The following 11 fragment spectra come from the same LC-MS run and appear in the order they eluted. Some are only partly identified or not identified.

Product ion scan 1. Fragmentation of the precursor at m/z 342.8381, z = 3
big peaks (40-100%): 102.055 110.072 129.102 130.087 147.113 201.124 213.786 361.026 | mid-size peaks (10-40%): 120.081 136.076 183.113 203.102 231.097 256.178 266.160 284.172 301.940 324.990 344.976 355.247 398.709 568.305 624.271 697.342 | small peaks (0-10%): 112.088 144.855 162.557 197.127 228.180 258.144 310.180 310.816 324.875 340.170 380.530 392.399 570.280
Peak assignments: 147.113 [y1]; 284.172 [y2]; 568.305 [y4]; 697.342 [y5]; 398.709 [y6++]; 231.097 [b2]; 129.102 [y1-H2O]; 130.087 [y1-NH3]; 266.160 [y2-H2O]; 340.170 [y5-H2O++]; 203.102 [a2]; 102.055 [E immonium]; 110.072 [H immonium]; 120.081 [F immonium]
Suggested sequence: TEVEHFHK
Confidence in the match: good
Modified residues: none
Chemical formula: C46H67N13O14
Residues whose order the peaks leave open: T1-E2, H5-F6

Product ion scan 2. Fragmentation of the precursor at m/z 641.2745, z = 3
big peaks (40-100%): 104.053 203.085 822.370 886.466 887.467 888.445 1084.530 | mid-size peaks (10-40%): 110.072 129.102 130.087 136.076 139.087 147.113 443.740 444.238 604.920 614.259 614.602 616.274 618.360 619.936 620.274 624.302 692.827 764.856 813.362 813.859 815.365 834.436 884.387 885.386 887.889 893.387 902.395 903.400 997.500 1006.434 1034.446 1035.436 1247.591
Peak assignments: no ion series assigned
Suggested sequence: no confident match

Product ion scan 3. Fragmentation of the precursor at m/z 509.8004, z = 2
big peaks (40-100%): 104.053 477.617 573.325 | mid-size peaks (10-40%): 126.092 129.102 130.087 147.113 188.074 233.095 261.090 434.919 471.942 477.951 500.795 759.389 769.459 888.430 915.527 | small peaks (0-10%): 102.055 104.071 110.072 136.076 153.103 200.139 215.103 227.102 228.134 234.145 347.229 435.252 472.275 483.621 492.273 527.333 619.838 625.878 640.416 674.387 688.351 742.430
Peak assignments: no ion series assigned
Suggested sequence: unassigned

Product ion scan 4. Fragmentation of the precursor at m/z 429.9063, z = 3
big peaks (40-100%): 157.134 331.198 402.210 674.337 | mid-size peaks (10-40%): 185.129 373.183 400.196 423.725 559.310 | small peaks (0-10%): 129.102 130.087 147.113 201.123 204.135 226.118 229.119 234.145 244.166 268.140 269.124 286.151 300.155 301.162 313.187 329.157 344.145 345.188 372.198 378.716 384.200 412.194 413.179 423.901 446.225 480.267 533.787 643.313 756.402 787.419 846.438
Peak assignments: 147.113 [y1]; 756.402 [b6]; 129.102 [y1-H2O]; 130.087 [y1-NH3]; 226.118 [b2-H2O]; 423.901 [precursor-H2O+++]
Suggested sequence: KDERLNLSGQK
Confidence in the match: speculative
Other contenders: AEKLEM[+15.9949]VNPLK, speculative

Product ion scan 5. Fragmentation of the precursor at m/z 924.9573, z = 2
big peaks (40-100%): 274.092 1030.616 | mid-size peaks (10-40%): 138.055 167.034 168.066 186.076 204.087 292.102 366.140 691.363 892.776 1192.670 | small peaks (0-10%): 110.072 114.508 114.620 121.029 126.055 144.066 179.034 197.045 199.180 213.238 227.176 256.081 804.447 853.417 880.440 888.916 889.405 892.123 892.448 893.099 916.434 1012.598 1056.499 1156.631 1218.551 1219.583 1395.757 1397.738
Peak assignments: no ion series assigned
Suggested sequence: unassigned

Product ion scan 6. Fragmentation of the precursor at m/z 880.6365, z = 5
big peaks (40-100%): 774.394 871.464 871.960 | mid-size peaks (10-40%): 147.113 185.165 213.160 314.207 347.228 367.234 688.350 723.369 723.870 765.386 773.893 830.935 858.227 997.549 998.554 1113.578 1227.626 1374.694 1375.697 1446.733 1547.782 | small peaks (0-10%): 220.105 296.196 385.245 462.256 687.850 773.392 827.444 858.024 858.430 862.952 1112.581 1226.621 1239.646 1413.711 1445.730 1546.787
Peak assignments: no ion series assigned
Suggested sequence: not identified

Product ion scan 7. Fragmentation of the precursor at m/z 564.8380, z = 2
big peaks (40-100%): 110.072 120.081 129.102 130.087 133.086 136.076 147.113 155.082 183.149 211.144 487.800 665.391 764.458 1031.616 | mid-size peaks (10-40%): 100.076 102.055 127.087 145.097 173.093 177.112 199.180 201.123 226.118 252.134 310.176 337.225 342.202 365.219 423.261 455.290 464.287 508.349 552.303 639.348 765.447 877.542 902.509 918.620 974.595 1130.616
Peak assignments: no ion series assigned
Suggested sequence: no reliable match

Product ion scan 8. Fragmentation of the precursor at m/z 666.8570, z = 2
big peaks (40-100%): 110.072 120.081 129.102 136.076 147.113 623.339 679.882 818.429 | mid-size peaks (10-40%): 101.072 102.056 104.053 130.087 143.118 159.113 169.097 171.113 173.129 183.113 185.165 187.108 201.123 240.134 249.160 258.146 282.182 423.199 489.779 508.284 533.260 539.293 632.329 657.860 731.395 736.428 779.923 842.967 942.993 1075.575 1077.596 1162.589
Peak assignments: no ion series assigned
Suggested sequence: no reliable match

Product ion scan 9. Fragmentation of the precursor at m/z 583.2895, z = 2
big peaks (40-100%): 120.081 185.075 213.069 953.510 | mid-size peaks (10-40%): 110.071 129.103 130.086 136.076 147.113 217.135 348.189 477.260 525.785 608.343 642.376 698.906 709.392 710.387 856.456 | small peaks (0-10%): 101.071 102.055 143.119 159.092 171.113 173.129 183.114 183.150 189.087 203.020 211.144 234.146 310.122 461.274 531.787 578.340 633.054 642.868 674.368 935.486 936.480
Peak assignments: no ion series assigned
Suggested sequence: unknown

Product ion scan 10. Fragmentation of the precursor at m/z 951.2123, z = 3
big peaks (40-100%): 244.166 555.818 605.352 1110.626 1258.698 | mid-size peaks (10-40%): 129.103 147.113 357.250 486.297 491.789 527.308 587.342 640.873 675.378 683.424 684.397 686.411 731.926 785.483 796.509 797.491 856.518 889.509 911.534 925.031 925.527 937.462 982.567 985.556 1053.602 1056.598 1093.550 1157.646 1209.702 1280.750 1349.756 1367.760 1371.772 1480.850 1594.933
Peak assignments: no ion series assigned
Suggested sequence: unidentified

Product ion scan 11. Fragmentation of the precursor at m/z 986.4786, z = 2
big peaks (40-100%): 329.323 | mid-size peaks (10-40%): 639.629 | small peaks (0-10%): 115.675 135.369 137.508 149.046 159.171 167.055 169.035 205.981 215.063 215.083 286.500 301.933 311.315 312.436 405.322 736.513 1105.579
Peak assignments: no ion series assigned
Suggested sequence: no confident match

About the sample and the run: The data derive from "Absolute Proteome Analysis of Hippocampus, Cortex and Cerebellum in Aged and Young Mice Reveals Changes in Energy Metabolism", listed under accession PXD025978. Species: Mus musculus. Brain regions lysed in SDS; MED FASP digestion with LysC then trypsin without cysteine alkylation; LC-MS/MS on Q Exactive HF; MaxQuant analysis with total protein approach quantification. The proteins had been digested by trypsin. Which instrument and fragmentation? Q Exactive HF and HCD.